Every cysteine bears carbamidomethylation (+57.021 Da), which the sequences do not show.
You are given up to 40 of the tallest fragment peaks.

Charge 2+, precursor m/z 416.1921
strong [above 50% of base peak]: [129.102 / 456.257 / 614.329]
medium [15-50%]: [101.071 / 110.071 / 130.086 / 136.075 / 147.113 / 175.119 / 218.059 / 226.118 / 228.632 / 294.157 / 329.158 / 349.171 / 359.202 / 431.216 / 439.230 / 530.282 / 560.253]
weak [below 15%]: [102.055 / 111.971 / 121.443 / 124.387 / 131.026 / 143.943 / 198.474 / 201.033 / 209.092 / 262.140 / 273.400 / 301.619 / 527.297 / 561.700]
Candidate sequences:
1. GCSAPPSR	99%
Modified residues: only the fixed ones | Theoretical neutral mass: 830.3705 Da | Explained intensity: 42% | Backbone bonds with an ion: 5 of 7 | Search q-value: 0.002 | Neutral mass: 830.370 Da | Order not fixed by the main ion series: G1-C2, P6-S7
Fragment matches:
| m/z | ion |
|---|---|
| 456.257 | y4 |
| 614.329 | y6 |
| 228.632 | y4++ |
| 439.230 | y4-NH3 |
| 175.119 | y1 |
| 218.059 | b2 |
| 359.202 | y3 |
| 527.297 | y5 |

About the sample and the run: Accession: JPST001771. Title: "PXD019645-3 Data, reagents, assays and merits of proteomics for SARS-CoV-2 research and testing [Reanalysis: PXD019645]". The sample: material: cells. Digest: trypsin. The instrument used was Orbitrap Fusion Lumos.